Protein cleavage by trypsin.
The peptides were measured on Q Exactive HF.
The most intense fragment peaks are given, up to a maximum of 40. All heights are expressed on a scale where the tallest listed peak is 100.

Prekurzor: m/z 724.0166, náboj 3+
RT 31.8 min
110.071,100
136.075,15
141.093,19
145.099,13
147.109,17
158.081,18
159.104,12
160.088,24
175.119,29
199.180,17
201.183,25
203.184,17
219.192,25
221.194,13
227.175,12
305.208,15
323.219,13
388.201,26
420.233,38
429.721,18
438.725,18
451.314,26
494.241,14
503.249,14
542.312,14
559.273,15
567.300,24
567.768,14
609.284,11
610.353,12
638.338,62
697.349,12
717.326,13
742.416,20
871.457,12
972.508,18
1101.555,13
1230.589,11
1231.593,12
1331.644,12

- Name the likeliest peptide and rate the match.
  {"[+304.2054]-DFAHTEETESIM[+15.9949]QVGR": "high"}

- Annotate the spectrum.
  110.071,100 immonium H
136.075,15 none
141.093,19 none
145.099,13 none
147.109,17 none
158.081,18 none
159.104,12 none
160.088,24 none
175.119,29 y1
199.180,17 none
201.183,25 none
203.184,17 none
219.192,25 none
221.194,13 none
227.175,12 none
305.208,15 cleaved tag
323.219,13 none
388.201,26 b4^2
420.233,38 b1
429.721,18 b5-H2O^2
438.725,18 b5^2
451.314,26 none
494.241,14 b6-H2O^2
503.249,14 b6^2
542.312,14 none
559.273,15 none
567.300,24 b2
567.768,14 b7^2
609.284,11 b8-H2O^2
610.353,12 a3
638.338,62 b3
697.349,12 none
717.326,13 b10-H2O^2
742.416,20 y7-CH4SO
871.457,12 y8-CH4SO
972.508,18 none
1101.555,13 none
1230.589,11 y11-CH4SO
1231.593,12 y11-CH4SO 13C
1331.644,12 none